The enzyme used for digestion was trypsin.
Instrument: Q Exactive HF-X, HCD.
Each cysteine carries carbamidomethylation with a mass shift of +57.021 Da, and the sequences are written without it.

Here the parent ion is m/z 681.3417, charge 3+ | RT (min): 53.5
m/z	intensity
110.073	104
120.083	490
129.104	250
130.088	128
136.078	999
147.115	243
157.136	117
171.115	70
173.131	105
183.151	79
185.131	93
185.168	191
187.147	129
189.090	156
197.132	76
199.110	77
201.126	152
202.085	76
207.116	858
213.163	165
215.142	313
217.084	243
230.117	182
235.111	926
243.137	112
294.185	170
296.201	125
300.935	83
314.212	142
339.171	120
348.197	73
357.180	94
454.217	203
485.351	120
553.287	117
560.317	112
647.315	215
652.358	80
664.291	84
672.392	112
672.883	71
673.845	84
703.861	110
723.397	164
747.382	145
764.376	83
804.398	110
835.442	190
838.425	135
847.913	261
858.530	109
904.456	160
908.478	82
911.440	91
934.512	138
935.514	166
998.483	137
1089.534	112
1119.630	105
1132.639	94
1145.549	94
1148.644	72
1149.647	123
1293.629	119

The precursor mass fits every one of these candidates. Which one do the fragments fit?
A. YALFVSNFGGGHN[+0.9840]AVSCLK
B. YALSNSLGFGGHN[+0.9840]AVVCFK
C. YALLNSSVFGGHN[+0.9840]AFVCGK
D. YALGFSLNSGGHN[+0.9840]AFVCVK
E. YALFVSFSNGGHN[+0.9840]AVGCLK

The answer is B. Matched b and y ions by option: 5 for A, 16 for B, 7 for C, 9 for D and 5 for E.

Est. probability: 99%
Interpreted peaks: 110.073 is imm. H, 120.083 is imm. F, 129.104 is y1-H2O, 130.088 is y1-NH3, 136.078 is imm. Y, 147.115 is y1, 157.136 is AL-CO internal, 171.115 is LG internal, 173.131 is LS-CO internal, 185.131 is AL internal, 201.126 is LS internal, 202.085 is SN internal, 207.116 is a2, 235.111 is b2, 294.185 is y2, 348.197 is b3, 454.217 is y3, 553.287 is y4, 647.315 is y12++, 652.358 is y5, 703.861 is y13++, 723.397 is y6, 747.382 is y14++, 804.398 is y15++, 838.425 is y7, 847.913 is y16++, 904.456 is y17++, 1089.534 is y10, 1293.629 is y12